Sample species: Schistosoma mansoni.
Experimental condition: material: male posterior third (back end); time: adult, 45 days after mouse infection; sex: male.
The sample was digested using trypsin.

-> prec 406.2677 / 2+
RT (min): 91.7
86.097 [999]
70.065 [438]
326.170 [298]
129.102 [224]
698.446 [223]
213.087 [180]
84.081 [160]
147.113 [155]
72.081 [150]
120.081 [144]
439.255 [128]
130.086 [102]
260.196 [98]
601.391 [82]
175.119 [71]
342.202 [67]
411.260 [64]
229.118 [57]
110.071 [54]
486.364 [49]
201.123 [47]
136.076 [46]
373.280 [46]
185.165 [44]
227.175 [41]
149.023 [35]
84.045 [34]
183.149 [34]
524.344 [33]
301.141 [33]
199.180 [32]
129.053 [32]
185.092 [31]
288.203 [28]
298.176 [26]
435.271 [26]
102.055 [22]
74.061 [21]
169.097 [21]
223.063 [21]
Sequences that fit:
1) LPDILLK (confidence 98%)
PTMs: none
Calculated mass: 810.5215 Da
Precursor error: -0.8 ppm
Matched intensity: 81%
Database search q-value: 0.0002
Order taken from the database: none
Fragment assignments: 147.113 y1, 260.196 y2, 373.280 y3, 486.364 y4, 601.391 y5, 698.446 y6, 326.170 b3, 439.255 b4, 129.102 y1-H2O, 130.086 y1-NH3, 183.149 a2, 298.176 a3, 411.260 a4, 185.092 int PD-CO, 199.180 int IL-CO, 201.123 int DI-CO, 213.087 int PD, 227.175 int IL, 229.118 int DI, 342.202 int DIL, 70.065 immonium P, 84.081 immonium K-NH3, 86.097 immonium L/I